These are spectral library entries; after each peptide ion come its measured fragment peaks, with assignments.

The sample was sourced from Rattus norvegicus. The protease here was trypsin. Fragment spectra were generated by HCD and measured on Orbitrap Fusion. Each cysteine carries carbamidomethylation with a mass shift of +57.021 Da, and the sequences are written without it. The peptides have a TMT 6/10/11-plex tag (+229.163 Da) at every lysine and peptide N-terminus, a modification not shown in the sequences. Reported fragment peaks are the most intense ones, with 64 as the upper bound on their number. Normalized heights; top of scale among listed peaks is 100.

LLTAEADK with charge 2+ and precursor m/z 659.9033
173.149 4
175.119 3
175.156 2
176.159 4
186.153 4
188.159 8
230.170 100 cleaved tag
230.177 5
248.180 5
288.203 2
297.704 5
311.702 3
313.244 2
315.259 29 a(1)
333.223 15
342.270 2
343.254 48 b(1)
365.239 2
369.216 34
376.276 58 y(1)
413.214 4
417.741 2
428.344 7 a(2)
430.241 3
430.287 2
456.338 29 b(2)
491.303 10 y(2)
513.360 4
529.391 3 a(3)
539.376 4 b(3)-18
557.386 20 b(3)
562.340 17 y(3)
579.299 2
580.297 3
582.307 2
583.305 3
584.397 2
600.428 3 a(4)
610.413 4 b(4)-18
628.423 12 b(4)
637.890 3
650.898 4 precursor-18(2+)
673.366 2 y(4)-18
689.339 10
691.383 12 y(4)
729.471 5 a(5)
737.424 3
757.466 21 b(5)
762.420 14 y(5)
804.366 2
819.436 2
828.502 7 b(6)
863.467 20 y(6)
943.530 18 b(7)
961.541 6
976.551 20 y(7)
1089.635 7
1143.654 3
1145.670 2
1146.661 2
1160.673 18
1163.681 11
1164.679 14
1240.598 4
Match confidence: 0.99